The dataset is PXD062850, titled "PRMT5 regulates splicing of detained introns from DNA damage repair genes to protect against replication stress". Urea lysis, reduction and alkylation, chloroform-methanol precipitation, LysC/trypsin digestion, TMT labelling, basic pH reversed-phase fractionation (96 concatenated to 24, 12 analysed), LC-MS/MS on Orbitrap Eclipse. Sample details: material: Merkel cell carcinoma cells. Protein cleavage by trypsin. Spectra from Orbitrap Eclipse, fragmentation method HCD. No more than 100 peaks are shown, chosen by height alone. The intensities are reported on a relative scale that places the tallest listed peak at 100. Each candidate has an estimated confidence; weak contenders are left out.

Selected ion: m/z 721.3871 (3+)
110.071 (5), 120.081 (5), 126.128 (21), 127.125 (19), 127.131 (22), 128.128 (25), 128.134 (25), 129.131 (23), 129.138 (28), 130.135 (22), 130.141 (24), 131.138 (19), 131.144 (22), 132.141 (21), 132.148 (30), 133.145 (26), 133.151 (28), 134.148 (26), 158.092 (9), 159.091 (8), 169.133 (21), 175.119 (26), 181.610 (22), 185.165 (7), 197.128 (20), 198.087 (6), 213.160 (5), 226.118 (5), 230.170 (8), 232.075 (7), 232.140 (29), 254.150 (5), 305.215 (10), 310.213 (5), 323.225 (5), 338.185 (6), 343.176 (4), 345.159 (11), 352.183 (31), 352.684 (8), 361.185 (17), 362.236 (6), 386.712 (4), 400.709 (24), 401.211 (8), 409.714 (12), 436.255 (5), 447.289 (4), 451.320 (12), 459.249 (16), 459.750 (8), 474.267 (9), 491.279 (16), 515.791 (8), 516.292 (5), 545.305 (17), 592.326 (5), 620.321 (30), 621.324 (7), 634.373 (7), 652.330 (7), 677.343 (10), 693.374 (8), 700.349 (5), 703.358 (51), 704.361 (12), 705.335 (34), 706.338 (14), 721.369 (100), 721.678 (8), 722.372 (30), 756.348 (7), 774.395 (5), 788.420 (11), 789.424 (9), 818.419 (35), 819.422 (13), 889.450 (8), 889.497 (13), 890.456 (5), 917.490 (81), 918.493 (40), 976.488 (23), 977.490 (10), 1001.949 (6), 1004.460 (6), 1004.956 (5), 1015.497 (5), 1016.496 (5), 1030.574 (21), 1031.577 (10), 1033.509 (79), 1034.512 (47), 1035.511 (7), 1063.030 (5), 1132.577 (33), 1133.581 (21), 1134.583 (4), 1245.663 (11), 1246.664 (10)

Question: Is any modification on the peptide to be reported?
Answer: Yes, specifically a TMTpro tag on the N-terminus and carbamidomethylation on C13.

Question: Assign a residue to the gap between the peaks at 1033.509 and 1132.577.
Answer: They sit 99.068 apart, and that matches valine (V) (residue mass 99.068).

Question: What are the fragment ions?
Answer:
- y1 +R, 175.119
- y2 +G, 232.140
- y3 +E, 361.185
- y4 +L, 474.267
- y5 +A, 545.305
- y6 +C[+57.0215], 705.335
- y7²⁺ +L, 409.714
- y8 +A, 889.450
- y9 +S, 976.488
- y10 +G, 1033.509
- y11 +V, 1132.577
- y12 +I, 1245.663
- b1 +[+304.2071]-G, 362.236
- b2 +E, 491.279
- b3 +E, 620.321
- b5 +TP, 818.419
- b6 +V, 917.490
- b7 +I, 1030.574
- y1-NH3, 158.092
- y3-H2O, 343.176
- y7-H2O²⁺, 400.709
- y10-H2O, 1015.497
- b4-H2O, 703.358
- a3, 592.326
- a6, 889.497
- PV-CO internal, 169.133
- VI-CO internal, 185.165
- PV internal, 197.128
- VI internal, 213.160
- C[+57.0215]A internal, 232.075
- PVI internal, 310.213
- ALC[+57.0215] internal, 345.159
- intact tag, 305.215
- tag reporter, 126.128
- tag reporter, 127.125
- tag reporter, 127.131
- tag reporter, 128.128
- tag reporter, 128.134
- tag reporter, 129.131
- tag reporter, 129.138
- tag reporter, 130.135
- tag reporter, 130.141
- tag reporter, 131.138
- tag reporter, 131.144
- tag reporter, 132.141
- tag reporter, 132.148
- tag reporter, 133.145
- tag reporter, 133.151
- tag reporter, 134.148
- y7-H2O²⁺+i, 401.211
- b3+i, 621.324
- b4-H2O+i, 704.361
- y6+i, 706.338
- b5+i, 819.422
- y8+i, 890.456
- b6+i, 918.493
- y9+i, 977.490
- y10-H2O+i, 1016.496
- b7+i, 1031.577
- y10+i, 1034.512
- y10+2i, 1035.511
- y11+i, 1133.581
- y11+2i, 1134.583
- y12+i, 1246.664

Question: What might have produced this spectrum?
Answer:
* [+304.2071]-GEETPVIVGSALC[+57.0215]ALEGR (confidence 99%)

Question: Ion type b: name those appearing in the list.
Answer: b1, b2, b3, b5, b6 and b7.

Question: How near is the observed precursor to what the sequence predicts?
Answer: m/z (calc) = 721.3864; error = +1.0 ppm.

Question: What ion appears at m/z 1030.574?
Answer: Peak m/z 1030.574 -> b7: the first 7 residues (GEETPVI), charge 1+.